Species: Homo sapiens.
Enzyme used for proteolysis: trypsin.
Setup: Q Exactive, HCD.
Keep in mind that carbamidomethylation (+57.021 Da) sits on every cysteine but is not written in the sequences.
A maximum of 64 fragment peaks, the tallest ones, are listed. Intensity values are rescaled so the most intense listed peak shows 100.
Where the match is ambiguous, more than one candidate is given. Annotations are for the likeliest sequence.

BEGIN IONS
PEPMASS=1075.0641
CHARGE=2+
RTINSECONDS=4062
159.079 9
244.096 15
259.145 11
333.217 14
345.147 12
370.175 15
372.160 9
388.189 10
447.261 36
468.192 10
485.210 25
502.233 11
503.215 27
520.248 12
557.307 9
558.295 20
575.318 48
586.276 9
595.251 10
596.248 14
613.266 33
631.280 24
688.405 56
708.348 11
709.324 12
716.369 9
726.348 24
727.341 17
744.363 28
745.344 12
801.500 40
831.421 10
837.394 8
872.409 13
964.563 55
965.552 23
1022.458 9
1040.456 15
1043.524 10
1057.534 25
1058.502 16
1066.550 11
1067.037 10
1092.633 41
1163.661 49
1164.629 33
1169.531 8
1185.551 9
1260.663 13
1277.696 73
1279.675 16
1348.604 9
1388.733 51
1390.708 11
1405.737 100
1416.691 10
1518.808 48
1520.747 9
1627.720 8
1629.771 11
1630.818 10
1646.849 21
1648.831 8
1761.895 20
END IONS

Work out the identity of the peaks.
1405.737 y12, 1277.696 y11, 688.405 y6, 964.563 y8, 1388.733 y12-17, 1163.661 y10, 575.318 y5, 1518.808 y13, 1092.633 y9, 801.500 y7, 447.261 y4, 613.266 b6-18, 744.363 b7, 503.215 b5, 485.210 b5-18, 631.280 b6, 726.348 b7-18, 1761.895 y15, 558.295 y5-17, 727.341 b7-17, 370.175 b4-18, 1040.456 b10-17, 244.096 internal-QD, 333.217 y3, 872.409 b8, 1260.663 y11-17, 1066.550 precursor-17^2, 388.189 b4, 1185.551 b11, 557.307 y5-18, 716.369 a7, 1348.604 b12, 159.079 b2

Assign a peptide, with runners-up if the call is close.
TGTQDQIQNAQYLLQNSVK [near certain, 99%]

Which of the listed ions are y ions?
y3, y4, y5, y6, y7, y8, y9, y10, y11, y12, y13 and y15.

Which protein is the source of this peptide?
Heterogeneous nuclear ribonucleoprotein K (HNRNPK, P61978), residues 438 to 456.

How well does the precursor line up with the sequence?
Calc. m/z 1075.0478, error +15.1 ppm.

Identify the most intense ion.
That peak, m/z 1405.737, is y12: the last 12 residues (QNAQYLLQNSVK), charge 1+.